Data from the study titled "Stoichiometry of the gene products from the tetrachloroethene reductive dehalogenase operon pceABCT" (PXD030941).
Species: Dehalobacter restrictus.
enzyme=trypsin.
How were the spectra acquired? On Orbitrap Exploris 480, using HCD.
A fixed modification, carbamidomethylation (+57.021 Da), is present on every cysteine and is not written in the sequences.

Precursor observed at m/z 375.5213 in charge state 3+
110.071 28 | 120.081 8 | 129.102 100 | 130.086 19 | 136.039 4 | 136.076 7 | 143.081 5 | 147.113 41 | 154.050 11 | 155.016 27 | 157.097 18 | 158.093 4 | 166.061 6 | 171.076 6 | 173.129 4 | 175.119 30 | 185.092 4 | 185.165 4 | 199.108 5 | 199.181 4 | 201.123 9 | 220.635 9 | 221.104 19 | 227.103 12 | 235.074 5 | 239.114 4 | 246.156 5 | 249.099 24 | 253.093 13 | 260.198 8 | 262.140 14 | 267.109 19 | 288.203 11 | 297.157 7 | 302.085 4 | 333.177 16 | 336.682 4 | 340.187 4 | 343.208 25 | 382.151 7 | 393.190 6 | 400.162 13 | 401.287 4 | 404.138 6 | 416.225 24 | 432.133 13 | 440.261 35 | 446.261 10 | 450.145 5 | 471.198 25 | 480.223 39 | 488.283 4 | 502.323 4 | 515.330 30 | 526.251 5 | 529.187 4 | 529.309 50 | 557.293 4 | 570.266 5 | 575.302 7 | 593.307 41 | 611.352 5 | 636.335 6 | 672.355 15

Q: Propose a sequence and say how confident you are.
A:
  HDFAVDPPAR	confident

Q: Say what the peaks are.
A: 110.071 imm H, 120.081 imm F, 158.093 y1-NH3, 175.119 y1, 220.635 y4++, 246.156 y2, 253.093 b2, 343.208 y3, 382.151 b3-H2O, 400.162 b3, 440.261 y4, 471.198 b4, 570.266 b5

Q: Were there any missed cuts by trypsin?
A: None.

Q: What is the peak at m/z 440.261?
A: What appears at m/z 440.261 is y4, namely the last 4 residues (PPAR), charge 1+.